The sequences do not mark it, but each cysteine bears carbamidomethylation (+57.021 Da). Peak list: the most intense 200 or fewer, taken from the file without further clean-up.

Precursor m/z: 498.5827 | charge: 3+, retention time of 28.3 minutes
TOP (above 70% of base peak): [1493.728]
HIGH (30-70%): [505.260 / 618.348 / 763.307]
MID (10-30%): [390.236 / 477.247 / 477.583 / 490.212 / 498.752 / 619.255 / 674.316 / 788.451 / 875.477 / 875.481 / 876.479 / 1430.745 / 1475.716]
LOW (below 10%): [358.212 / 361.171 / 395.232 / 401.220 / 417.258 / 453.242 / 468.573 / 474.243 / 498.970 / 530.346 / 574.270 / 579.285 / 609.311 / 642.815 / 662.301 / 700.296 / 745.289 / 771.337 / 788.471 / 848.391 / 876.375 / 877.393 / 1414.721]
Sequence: RGM[+15.9949]EESGLIDKDK (prob. 99%)
Modified residues: oxidation on M3 | Formula: C60H104N18O24S | Precursor error: +4.8 ppm | Cleavages seen: 9 of 12
Annotated peaks: 1493.728 precursor, 618.348 y5, 763.307 b7, 505.260 y4, 490.212 b4, 619.255 b5, 390.236 y3, 477.247 precursor-CH4SO+++, 875.481 y8, 788.451 y7, 477.583 precursor-CH4SO+++ M+1, 674.316 b12++, 876.479 y8 M+1, 361.171 b3, 848.391 a8, 745.289 b7-H2O, 876.375 b8

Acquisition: Digestion protease: trypsin. What were the spectra measured on? timsTOF HT.